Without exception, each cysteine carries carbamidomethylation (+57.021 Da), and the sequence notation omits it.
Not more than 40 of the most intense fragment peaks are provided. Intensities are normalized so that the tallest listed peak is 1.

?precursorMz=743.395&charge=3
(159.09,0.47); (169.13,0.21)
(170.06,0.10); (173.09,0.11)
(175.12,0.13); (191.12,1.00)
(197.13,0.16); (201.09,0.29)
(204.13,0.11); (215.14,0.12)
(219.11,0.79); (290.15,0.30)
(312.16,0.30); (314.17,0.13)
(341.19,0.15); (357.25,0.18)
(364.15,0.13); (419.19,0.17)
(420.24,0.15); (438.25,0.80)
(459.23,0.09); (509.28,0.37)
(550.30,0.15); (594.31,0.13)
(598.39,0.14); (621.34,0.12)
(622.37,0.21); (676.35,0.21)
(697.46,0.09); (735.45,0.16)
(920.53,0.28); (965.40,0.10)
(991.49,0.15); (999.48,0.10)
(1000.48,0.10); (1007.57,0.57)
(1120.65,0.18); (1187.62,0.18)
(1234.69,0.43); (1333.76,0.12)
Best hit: AFAELTDFVNLSGQLLAPHGK (0.99)
Modified residues: none | Calculated mass: 2227.1637 Da | Intensity explained: 69% | From protein: Ribosomal RNA small subunit methyltransferase G (rsmG, Q0K5L7) | Position in protein: 158-178 | Taxon: Cupriavidus necator | Observed mass: 2227.163 Da
Fragment annotation: y2 = 204.13 | y3 = 341.19 | y4 = 438.25 | y5 = 509.28 | y6 = 622.37 | y7 = 735.45 | y9 = 920.53 | y10 = 1007.57 | y11 = 1120.65 | y12 = 1234.69 | y13 = 1333.76 | b2 = 219.11 | b3 = 290.15 | b4 = 419.19 | y4-H2O = 420.24 | a2 = 191.12 | internal AE-CO = 173.09 | internal LT-H2O = 197.13 | internal AE = 201.09 | internal LT = 215.14 | internal AEL = 314.17 | internal TDF = 364.15

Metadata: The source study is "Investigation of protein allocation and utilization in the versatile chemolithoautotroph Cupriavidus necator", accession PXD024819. The sample material stems from Cupriavidus necator H16. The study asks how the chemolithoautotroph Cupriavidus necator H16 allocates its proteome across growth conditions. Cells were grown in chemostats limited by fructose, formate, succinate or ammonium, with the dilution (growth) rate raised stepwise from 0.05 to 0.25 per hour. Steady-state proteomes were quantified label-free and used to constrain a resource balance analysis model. The sample: strain: H16 (DSM 428); genome: GCA_000009285.2; material: whole cells; setting: chemostat steady state; medium: minimal medium, ammonium limitation (fructose carbon source); dilution rate: 0.20 per hour. Peptides were generated by digestion with trypsin. Tandem mass spectra were obtained on Q Exactive HF by means of HCD fragmentation.